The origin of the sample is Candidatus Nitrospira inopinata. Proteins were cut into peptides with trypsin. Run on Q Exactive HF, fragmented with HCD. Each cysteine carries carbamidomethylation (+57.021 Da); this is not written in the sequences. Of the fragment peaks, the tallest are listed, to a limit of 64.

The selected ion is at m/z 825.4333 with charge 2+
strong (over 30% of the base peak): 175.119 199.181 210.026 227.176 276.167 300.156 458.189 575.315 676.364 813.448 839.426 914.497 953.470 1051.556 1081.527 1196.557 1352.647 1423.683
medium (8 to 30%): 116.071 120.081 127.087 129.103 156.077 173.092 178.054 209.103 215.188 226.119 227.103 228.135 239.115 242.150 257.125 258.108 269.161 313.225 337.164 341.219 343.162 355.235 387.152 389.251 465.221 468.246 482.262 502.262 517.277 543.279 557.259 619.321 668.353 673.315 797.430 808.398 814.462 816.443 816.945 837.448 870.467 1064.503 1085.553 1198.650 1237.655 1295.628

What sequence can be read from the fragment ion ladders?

In neutral form, the 2+ precursor at m/z 825.4333 has a mass of 1648.852 Da.

y ladder (C-terminus first), start = water + proton (19.018):
y1 175.119: +156.101 = R
y2 276.167: +101.048 = T
y3 389.251: +113.084 = L/I
y? 575.315: +186.064 = a mass that would fit W, or A + D, or E + G
y? 676.364: +101.049 = T
y? 839.426: +163.062 = Y
y? 953.470: +114.044 = N
y? 1081.527: +128.057 = Q
y? 1196.557: +115.030 = D
y? 1295.628: +99.071 = V
y? 1352.647: +57.019 = G
y? 1423.683: +71.036 = A
Final y -> MH+: 226.18 = perhaps L/I + L/I

The b ladder begins at 1.007 (a proton) and is read from the N-terminus:
b2 227.176: +226.169 = perhaps L/I + L/I
b? 355.235: +128.059 = a mass that would fit Q, or A + G

What the steps support is <gap 226.169>AGVDQNYT<gap 186.064>LTR; they leave the rest open. Mass does not tell L from I, so L stands for either.

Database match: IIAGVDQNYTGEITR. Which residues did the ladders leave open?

II weighs 226.168, for the gap of 226.169.
GE weighs 186.064, for the gap of 186.064.
Its calculated mass is 1648.842 Da, and the precursor gives 1648.852.

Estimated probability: 0.99
Annotated peaks: 175.12 (y1), 199.18 (a2), 227.18 (b2), 228.14 (int AGV), 242.15 (int IAG), 276.17 (y2), 300.16 (int GEI), 341.22 (int IAGV), 343.16 (int VDQ), 355.24 (b4), 389.25 (y3), 575.32 (y5), 676.36 (y6), 839.43 (y7), 953.47 (y8), 1064.50 (y9-NH3), 1081.53 (y9), 1196.56 (y10), 1295.63 (y11), 1352.65 (y12), 1423.68 (y13)